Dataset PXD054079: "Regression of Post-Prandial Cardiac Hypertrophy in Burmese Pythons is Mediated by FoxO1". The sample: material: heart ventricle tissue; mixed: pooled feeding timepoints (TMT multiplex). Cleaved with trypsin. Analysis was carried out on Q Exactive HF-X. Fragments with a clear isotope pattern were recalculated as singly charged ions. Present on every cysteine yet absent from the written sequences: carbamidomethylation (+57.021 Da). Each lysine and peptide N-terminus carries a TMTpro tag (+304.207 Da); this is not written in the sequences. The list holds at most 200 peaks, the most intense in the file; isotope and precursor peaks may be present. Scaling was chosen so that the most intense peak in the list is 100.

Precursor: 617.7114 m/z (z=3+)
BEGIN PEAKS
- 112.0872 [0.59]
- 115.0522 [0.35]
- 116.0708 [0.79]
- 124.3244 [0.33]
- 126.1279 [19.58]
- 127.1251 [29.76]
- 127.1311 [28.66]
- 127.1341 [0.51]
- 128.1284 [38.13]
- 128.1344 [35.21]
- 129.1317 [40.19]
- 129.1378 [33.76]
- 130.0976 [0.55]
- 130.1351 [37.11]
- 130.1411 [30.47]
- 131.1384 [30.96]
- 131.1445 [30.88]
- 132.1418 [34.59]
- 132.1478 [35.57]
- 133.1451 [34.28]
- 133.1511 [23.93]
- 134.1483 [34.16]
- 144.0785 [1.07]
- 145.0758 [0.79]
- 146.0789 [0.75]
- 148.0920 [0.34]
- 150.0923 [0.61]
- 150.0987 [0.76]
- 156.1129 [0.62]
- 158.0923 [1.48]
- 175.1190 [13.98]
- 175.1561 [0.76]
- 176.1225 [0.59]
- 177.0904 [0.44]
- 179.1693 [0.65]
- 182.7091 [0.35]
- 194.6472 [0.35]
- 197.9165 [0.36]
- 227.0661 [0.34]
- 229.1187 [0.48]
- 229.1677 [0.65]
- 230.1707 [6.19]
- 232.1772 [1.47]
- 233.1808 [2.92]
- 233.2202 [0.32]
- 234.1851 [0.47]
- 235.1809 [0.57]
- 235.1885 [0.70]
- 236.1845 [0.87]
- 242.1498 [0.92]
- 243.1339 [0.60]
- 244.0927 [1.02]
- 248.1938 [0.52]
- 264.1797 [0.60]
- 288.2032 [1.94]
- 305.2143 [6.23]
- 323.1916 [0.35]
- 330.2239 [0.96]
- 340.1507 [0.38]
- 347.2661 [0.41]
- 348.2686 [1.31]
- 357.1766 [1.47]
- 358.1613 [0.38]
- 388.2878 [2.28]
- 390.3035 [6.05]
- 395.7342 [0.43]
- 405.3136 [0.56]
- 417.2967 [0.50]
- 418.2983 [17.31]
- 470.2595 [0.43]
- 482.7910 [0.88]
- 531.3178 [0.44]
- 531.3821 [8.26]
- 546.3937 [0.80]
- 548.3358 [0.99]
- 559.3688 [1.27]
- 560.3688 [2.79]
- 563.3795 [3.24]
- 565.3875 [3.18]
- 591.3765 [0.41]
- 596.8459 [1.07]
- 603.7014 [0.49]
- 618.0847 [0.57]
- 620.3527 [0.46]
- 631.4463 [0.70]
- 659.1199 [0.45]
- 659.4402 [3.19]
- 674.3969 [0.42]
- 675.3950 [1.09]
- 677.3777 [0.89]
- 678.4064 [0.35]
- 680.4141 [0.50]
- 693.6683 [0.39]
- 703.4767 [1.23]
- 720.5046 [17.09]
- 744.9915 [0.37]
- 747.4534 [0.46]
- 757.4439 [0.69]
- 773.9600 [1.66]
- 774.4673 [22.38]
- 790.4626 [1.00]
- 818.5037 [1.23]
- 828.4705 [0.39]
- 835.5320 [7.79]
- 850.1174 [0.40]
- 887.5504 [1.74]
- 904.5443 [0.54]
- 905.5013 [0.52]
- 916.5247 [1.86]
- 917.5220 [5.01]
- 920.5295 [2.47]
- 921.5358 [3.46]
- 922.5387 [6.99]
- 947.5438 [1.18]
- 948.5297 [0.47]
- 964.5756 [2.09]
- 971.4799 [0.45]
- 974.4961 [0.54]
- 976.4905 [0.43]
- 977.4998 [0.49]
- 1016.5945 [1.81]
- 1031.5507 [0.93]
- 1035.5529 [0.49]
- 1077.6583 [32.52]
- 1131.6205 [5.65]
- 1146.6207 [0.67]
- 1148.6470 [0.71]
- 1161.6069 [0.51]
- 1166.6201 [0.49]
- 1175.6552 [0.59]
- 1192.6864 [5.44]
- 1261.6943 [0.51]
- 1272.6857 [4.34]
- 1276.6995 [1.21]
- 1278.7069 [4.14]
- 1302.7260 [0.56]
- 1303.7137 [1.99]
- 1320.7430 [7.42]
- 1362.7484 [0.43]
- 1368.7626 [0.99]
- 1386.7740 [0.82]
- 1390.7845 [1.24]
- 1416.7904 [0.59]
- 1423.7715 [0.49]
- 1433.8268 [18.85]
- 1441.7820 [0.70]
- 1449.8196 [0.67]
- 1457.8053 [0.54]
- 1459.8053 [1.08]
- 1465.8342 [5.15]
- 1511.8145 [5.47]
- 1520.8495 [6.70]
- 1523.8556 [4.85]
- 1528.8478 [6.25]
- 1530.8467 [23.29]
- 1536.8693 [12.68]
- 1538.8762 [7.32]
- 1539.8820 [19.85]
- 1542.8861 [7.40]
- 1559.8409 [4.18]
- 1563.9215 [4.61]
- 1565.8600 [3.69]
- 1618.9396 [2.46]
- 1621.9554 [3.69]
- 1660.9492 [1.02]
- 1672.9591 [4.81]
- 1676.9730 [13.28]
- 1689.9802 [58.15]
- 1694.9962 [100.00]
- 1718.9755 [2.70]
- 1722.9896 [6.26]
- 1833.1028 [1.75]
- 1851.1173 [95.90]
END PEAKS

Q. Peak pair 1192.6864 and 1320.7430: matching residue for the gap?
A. Between the peaks lies a gap of 128.0566, matching glutamine (Q), for which the residue mass is 128.0586.

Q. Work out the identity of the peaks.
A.
ion	m/z
y1 +R	175.1190
y2 +I	288.2032
y3 +K	720.5046
y4 +D	835.5320
y5 +E	964.5756
y5²⁺	482.7910
y6 +L	1077.6583
y7 +D	1192.6864
y7²⁺	596.8459
y8 +Q	1320.7430
y9 +L	1433.8268
b1 +I	418.2983
b2 +L	531.3821
b3 +Q	659.4402
b4 +D	774.4673
b5 +L	887.5504
b6 +E	1016.5945
b7 +D	1131.6205
b8 +K	1563.9215
y1-NH3	158.0923
y3-NH3	703.4767
y4-NH3	818.5037
y5-NH3	947.5438
y7-NH3	1175.6552
y8-H2O	1302.7260
y8-NH3	1303.7137
y9-NH3	1416.7904
b4-NH3	757.4439
a1	390.3035
a3	631.4463
p	1851.1173
internal-DLE-H2O	340.1507
internal-LQD	357.1766
internal-DLE	358.1613
internal-LQDL	470.2595
internal-EDK	677.3777
internal-LEDK	790.4626
immonium R-NH3	112.0872
cleaved tag	305.2143
tag reporter	126.1279
tag reporter	127.1251
tag reporter	127.1311
tag reporter	127.1341
tag reporter	128.1284
tag reporter	128.1344
tag reporter	129.1317
tag reporter	129.1378
tag reporter	130.1351
tag reporter	130.1411
tag reporter	131.1384
tag reporter	131.1445
tag reporter	132.1418
tag reporter	132.1478
tag reporter	133.1451
tag reporter	133.1511
tag reporter	134.1483
y1 iso1	176.1225

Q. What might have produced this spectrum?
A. ILQDLEDKIR
Confidence: firm

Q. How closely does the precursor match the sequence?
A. Computed m/z 617.7114, giving +0.1 ppm error.

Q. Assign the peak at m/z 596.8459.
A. The peak at m/z 596.8459 is the ion y7²⁺, which here means the last 7 residues (DLEDKIR), charge 2+.